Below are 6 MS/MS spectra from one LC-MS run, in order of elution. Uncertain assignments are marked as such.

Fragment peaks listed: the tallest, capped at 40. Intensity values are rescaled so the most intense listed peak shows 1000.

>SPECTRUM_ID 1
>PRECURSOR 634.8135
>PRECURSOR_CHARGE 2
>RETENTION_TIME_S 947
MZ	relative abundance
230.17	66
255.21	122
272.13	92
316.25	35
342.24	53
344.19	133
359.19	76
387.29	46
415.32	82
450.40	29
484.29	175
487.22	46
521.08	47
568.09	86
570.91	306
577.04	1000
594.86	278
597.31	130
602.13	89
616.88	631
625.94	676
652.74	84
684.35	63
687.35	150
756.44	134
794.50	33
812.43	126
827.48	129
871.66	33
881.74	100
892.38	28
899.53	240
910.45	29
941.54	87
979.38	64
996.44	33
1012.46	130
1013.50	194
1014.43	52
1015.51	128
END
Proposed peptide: [TMT6plex]-NAS[Phospho]LSQSPR, probability 98%
Fragment annotation: y2 (272.13); y3 (359.19); y4 (487.22); y6 (687.35); b1 (344.19); b2 (415.32); b6 (910.45); y2-NH3 (255.21); y3-NH3 (342.24); y7-H3PO4 (756.44); y8-H3PO4 (827.48); b3-H3PO4 (484.29); b4-H3PO4 (597.31); b5-H3PO4 (684.35); b6-H3PO4 (812.43); b6-H2O (892.38); b7-H3PO4 (899.53); b7-H2O (979.38); b8-H3PO4 (996.44); a1 (316.25); a2 (387.29); parent-H2O^2+ (625.94)

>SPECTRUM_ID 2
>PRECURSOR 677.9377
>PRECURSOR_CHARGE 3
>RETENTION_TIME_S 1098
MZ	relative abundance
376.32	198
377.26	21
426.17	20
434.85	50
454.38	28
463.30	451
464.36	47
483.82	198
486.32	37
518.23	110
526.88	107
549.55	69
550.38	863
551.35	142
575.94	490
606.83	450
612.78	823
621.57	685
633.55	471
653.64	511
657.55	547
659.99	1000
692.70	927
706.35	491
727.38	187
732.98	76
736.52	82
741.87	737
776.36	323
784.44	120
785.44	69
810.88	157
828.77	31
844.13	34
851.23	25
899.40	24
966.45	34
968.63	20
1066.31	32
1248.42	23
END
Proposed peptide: [TMT6plex]-SHDS[Phospho]DDS[Phospho]DYASSK[TMT6plex], probability 60%; or [TMT6plex]-S[Phospho]HDSDDS[Phospho]DYASSK[TMT6plex], probability 40%
Fragment annotation for the first candidate: y1 (376.32); y2 (463.30); y3 (550.38); y4 (621.57); y5 (784.44); y6 (899.40); b2 (454.38); b5 (851.23); b6 (966.45); b6^2+ (483.82); b8 (1248.42); b9^2+ (706.35); b10^2+ (741.87); b12^2+ (828.77); y7-H3PO4 (968.63); b6-H3PO4^2+ (434.85); b7-H3PO4^2+ (518.23); b8-H3PO4^2+ (575.94); b9-H3PO4^2+ (657.55); b10-H3PO4^2+ (692.70); b11-H3PO4^2+ (736.52); b11-H2O^2+ (776.36); y2 isotope (464.36)

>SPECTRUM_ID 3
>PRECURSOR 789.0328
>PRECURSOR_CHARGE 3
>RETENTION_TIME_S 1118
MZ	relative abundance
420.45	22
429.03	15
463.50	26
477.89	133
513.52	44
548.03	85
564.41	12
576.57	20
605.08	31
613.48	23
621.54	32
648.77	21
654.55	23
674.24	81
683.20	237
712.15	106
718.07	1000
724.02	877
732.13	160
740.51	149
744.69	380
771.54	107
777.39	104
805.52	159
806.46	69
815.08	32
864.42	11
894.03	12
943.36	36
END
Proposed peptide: [TMT6plex]-VQRPEDAS[Phospho]GGSS[Phospho]PSGTSK[TMT6plex], probability 70%; or [TMT6plex]-VQRPEDASGGS[Phospho]S[Phospho]PSGTSK[TMT6plex], probability 15%; or [TMT6plex]-VQRPEDAS[Phospho]GGS[Phospho]SPSGTSK[TMT6plex], probability 5%
Fragment annotation for the first candidate: y2 (463.50); y3 (564.41); y4 (621.54); y6 (805.52); b3 (613.48); b5^2+ (420.45); b6^2+ (477.89); b7^2+ (513.52); b8-H3PO4^2+ (548.03); b9-H3PO4^2+ (576.57); b10-H3PO4^2+ (605.08); b11-H3PO4^2+ (648.77); b12-H3PO4^2+ (732.13); y6 isotope (806.46)

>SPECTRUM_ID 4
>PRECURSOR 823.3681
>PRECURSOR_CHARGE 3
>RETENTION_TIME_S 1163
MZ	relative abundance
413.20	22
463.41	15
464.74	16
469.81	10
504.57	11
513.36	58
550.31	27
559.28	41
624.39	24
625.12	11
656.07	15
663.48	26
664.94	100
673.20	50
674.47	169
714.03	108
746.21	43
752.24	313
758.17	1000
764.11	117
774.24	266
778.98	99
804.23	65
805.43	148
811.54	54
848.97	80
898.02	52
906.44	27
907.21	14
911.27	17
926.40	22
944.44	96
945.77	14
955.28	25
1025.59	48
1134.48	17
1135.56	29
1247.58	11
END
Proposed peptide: [TMT6plex]-DVDDGSGS[Phospho]PHS[Phospho]PHQLSSK[TMT6plex], probability 90%; or [TMT6plex]-DVDDGS[Phospho]GSPHS[Phospho]PHQLSSK[TMT6plex], probability 5%
Fragment annotation for the first candidate: y3 (550.31); y4 (663.48); y7 (1025.59); y7^2+ (513.36); y10^2+ (714.03); y14^2+ (898.02); y15^2+ (955.28); b3 (559.28); b4 (674.47); y10-H3PO4^2+ (664.94); y14-H3PO4^2+ (848.97); y15-H3PO4^2+ (906.44); b8-H3PO4 (944.44); b11-H3PO4^2+ (673.20)

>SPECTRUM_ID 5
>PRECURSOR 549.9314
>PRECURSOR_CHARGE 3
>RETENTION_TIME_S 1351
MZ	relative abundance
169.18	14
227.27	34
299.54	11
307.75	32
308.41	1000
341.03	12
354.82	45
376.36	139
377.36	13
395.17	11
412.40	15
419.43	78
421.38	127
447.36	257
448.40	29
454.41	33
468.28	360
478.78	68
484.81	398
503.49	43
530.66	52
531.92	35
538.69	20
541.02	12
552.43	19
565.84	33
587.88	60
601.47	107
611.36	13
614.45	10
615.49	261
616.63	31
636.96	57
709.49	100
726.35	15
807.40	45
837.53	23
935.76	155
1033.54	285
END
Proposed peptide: [TMT6plex]-SVS[Phospho]GS[Phospho]PEPAAK[TMT6plex], probability 60%; or [TMT6plex]-S[Phospho]VSGS[Phospho]PEPAAK[TMT6plex], probability 30%; or [TMT6plex]-S[Phospho]VS[Phospho]GSPEPAAK[TMT6plex], probability 10%
Fragment annotation for the first candidate: y1 (376.36); y2 (447.36); y4 (615.49); y4^2+ (308.41); y6^2+ (421.38); b5 (807.40); b7 (1033.54); b8^2+ (565.84); b9^2+ (601.47); b10^2+ (636.96); b5-H3PO4 (709.49); b7-H3PO4^2+ (468.28); b10-H3PO4^2+ (587.88); y1 isotope (377.36); y2 isotope (448.40); y4 isotope (616.63)

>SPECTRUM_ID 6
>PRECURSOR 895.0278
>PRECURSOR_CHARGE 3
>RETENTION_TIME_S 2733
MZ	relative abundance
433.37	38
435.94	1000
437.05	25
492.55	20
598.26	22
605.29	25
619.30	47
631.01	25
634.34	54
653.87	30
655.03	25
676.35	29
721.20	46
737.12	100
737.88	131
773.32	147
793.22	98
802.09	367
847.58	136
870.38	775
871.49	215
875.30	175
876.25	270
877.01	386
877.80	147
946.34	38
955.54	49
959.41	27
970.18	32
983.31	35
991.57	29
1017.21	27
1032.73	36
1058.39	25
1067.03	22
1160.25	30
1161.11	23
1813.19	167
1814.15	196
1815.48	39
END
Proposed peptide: [TMT6plex]-YAGLDDT[Phospho]DS[Phospho]EDELPPGWEER, probability 80%; or [TMT6plex]-Y[Phospho]AGLDDTDS[Phospho]EDELPPGWEER, probability 5%
Fragment annotation for the first candidate: y3 (433.37); y4 (619.30); y5 (676.35); y6 (773.32); y7 (870.38); y7^2+ (435.94); y8 (983.31); y8^2+ (492.55); b4 (634.34); b8 (1160.25); y10-H2O^2+ (605.29); b11-H3PO4^2+ (737.12); b12-H3PO4^2+ (802.09); b15-H3PO4^2+ (955.54); y7 isotope (871.49); b8 isotope (1161.11)

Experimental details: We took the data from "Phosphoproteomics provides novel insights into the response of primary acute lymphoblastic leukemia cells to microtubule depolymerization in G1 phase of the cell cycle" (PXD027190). In terms of species, the sample is from Homo sapiens. The study asks which protein expression and phosphorylation changes follow microtubule depolymerization by vincristine in G1-phase primary acute lymphoblastic leukemia cells. Elutriated G1 cells were treated with vehicle or vincristine for 12 h, with or without palbociclib pretreatment to block death induction, in biological triplicate and measured by TMT-multiplexed phosphoproteomics and total proteomics. Sample details: strain: ALL-5 primary acute lymphoblastic leukemia cells; material: cells (G1 phase, elutriated); health: acute lymphoblastic leukemia; medium: Iscove's Modified Dulbecco's Medium with supplements; extract: phosphopeptide enriched (TiO2 and Fe-NTA). Protease for the digest: trypsin. Instrument: Orbitrap Fusion Lumos. Fragment m/z values are accurate only to about 0.5.